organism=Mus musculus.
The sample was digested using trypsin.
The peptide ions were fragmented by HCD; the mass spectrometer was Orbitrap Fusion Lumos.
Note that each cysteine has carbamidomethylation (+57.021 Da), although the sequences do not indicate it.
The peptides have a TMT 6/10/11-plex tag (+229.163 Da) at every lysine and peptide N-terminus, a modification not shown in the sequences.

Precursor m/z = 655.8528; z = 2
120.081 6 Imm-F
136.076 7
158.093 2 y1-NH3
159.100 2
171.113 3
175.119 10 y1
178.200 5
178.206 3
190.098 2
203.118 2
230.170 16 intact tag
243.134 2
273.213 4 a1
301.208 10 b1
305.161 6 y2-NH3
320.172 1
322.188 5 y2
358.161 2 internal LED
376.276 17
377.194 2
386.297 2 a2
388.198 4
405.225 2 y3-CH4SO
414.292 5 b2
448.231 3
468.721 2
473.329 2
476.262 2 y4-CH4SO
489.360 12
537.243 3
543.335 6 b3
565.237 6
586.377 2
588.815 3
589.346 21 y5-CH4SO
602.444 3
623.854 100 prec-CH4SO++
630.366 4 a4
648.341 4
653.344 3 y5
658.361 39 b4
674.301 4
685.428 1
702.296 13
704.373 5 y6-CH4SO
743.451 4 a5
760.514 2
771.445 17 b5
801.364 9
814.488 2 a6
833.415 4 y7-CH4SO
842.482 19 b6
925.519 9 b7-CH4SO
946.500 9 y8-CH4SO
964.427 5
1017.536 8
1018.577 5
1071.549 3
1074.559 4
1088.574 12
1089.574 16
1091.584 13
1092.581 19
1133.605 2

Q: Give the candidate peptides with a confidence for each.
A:
1. ALEDLAM[+15.9949]FR | secure

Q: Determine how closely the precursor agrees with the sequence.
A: The m/z calculates to 655.8524, so the error is +0.6 ppm.